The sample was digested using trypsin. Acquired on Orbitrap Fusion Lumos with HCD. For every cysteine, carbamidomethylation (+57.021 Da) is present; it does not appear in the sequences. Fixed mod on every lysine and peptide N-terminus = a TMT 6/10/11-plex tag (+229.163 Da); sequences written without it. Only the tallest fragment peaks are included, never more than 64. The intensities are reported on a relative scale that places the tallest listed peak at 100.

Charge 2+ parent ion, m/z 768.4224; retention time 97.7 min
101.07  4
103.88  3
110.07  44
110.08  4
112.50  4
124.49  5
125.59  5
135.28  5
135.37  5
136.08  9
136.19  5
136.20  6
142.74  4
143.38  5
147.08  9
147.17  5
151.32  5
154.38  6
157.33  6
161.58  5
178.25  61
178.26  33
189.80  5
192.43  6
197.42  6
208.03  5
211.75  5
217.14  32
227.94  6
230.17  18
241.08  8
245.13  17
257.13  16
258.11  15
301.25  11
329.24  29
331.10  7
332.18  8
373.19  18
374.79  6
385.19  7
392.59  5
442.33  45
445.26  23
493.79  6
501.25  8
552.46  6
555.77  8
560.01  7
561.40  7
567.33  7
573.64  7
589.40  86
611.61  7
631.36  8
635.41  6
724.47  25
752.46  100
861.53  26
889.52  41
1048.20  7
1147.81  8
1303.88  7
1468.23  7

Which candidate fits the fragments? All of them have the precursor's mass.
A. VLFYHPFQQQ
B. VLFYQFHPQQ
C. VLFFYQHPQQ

A (VLFYHPFQQQ).

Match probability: 99%
Ion assignments: 101.07 imm Q | 110.07 imm H | 136.08 imm Y | 147.08 y1 | 217.14 PF-CO internal | 230.17 tag ion | 245.13 PF internal | 257.13 y2-H2O | 258.11 y2-NH3 | 301.25 a1 | 329.24 b1 | 373.19 PFQ internal | 385.19 y3-H2O | 442.33 b2 | 445.26 b5++ | 493.79 b6++ | 501.25 PFQQ internal | 561.40 a3 | 567.33 b7++ | 589.40 b3 | 631.36 b8++ | 724.47 a4 | 752.46 b4 | 861.53 a5 | 889.52 b5